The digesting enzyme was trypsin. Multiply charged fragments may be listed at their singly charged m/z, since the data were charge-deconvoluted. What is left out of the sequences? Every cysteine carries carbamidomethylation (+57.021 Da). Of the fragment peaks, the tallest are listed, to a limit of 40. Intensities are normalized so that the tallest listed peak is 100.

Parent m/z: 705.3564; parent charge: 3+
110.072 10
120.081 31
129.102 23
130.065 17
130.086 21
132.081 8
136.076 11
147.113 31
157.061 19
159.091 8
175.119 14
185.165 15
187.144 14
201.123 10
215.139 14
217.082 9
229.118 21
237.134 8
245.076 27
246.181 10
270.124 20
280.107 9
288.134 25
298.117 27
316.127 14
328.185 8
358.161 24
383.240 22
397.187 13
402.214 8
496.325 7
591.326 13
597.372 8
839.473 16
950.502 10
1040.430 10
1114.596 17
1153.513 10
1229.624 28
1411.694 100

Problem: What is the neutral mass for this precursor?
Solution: Mass (neutral) 2113.047 Da, computed as (m/z − 1.00728) × 3.

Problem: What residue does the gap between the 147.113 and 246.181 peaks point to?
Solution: The distance between the peaks is 99.068, which fits the residue mass of valine (V), 99.068.

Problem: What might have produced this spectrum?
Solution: EWVIDEIDFQNQTLHVK
Match confidence: near certain, 99%
Not ruled out: nothing close

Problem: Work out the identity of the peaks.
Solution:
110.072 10 immonium H
120.081 31 immonium F
129.102 23 y1-H2O
130.065 17 ?
130.086 21 y1-NH3
132.081 8 ?
136.076 11 ?
147.113 31 y1
157.061 19 ?
159.091 8 immonium W
175.119 14 ?
185.165 15 ?
187.144 14 TL-CO internal
201.123 10 ID-CO internal
215.139 14 TL internal
217.082 9 DE-CO internal
229.118 21 ID internal
237.134 8 HV internal
245.076 27 DE internal
246.181 10 y2
270.124 20 ?
280.107 9 ?
288.134 25 a2
298.117 27 b2-H2O
316.127 14 b2
328.185 8 VID internal
358.161 24 IDE internal
383.240 22 y3
397.187 13 b3-H2O
402.214 8 ?
496.325 7 y4
591.326 13 ?
597.372 8 y5
839.473 16 y7
950.502 10 y8-NH3
1040.430 10 ?
1114.596 17 y9
1153.513 10 ?
1229.624 28 y10
1411.694 100 ?

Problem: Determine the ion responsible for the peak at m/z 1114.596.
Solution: The peak at m/z 1114.596 comes from y9, that is, the last 9 residues (FQNQTLHVK), charge 1+.

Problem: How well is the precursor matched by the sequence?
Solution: The m/z should be 705.3566 in theory, so the error is -0.3 ppm.

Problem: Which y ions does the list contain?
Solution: y1, y2, y3, y4, y5, y7, y9 and y10.

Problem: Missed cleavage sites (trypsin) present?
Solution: Zero.